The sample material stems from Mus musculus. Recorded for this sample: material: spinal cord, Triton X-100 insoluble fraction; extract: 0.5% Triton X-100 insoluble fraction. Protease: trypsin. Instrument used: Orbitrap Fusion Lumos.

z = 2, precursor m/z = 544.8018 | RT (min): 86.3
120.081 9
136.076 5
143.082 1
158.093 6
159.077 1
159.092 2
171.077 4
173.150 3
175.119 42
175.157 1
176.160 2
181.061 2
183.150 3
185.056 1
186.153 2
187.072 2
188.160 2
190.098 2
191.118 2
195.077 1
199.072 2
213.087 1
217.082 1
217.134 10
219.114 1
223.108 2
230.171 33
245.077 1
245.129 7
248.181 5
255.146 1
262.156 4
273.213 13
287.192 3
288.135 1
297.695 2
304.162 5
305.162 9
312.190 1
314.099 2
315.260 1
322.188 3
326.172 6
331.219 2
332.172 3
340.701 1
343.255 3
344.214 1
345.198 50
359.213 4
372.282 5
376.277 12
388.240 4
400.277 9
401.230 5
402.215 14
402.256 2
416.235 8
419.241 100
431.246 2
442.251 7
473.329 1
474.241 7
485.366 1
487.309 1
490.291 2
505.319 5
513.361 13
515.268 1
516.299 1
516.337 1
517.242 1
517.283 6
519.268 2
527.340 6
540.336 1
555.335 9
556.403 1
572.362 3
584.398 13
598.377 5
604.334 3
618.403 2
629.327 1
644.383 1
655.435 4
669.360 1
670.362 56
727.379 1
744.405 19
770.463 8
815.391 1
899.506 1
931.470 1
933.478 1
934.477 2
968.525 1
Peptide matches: {"[TMT6plex]-DPLDPFR": 0.95}
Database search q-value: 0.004
Source protein: Laminin subunit alpha-5 (Lama5, Q61001)
Organism: Mus musculus
Precursor neutral mass: 1087.589 Da
Peak assignments:
120.081: imm(F)
158.093: y1-NH3
175.119: y1
213.087: int. DP
217.134: int. PF-CO
230.171: tag ion
245.129: int. PF
305.162: y2-NH3
322.188: y2
326.172: int. PLD
345.198: b1
401.230: y3-H2O
402.215: y3-NH3
419.241: y3
442.251: b2
517.242: y4-NH3
527.340: a3
555.335: b3
670.362: b4
727.379: y6-NH3
744.405: y6